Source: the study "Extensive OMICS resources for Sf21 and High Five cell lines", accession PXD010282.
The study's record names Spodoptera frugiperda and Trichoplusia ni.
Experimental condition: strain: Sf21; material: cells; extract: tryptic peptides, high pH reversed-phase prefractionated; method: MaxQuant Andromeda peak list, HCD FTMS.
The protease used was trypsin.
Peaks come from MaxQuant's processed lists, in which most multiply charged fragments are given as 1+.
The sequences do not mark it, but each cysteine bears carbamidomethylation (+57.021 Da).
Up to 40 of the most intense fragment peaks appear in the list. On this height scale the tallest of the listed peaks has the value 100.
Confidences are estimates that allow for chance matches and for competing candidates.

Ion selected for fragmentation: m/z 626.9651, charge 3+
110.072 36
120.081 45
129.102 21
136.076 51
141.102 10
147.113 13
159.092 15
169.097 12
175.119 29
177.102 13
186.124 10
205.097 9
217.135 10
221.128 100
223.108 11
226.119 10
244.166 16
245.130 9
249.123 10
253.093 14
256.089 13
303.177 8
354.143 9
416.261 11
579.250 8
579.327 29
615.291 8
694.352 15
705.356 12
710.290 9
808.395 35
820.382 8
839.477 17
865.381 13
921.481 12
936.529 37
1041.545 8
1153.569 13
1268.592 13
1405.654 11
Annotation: 175.119 -> y1; 303.177 -> y2; 416.261 -> y3; 579.327 -> y4; 694.352 -> y5; 808.395 -> y6; 921.481 -> y7; 1153.569 -> y9; 1268.592 -> y10; 1405.654 -> y11; 249.123 -> b2; 221.128 -> a2; 217.135 -> FP-CO internal; 226.119 -> PQ internal; 245.130 -> FP internal; 253.093 -> HD internal; 354.143 -> HDT internal; 579.250 -> PQHDT internal; 710.290 -> PQHDTM internal; 110.072 -> H immonium; 120.081 -> F immonium; 136.076 -> Y immonium
Sequence: TFPQHDTMINDYIQR
ID confidence: 99%
Other candidates: none
Mods: none
Molecular formula: C82H123N23O26S
Theoretical neutral mass: 1877.8730 Da
Error: +0.2 ppm
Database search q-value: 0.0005
Precursor neutral mass: 1877.873 Da
Order not fixed by the main ion series: T1-F2, P3-Q4, T7-M8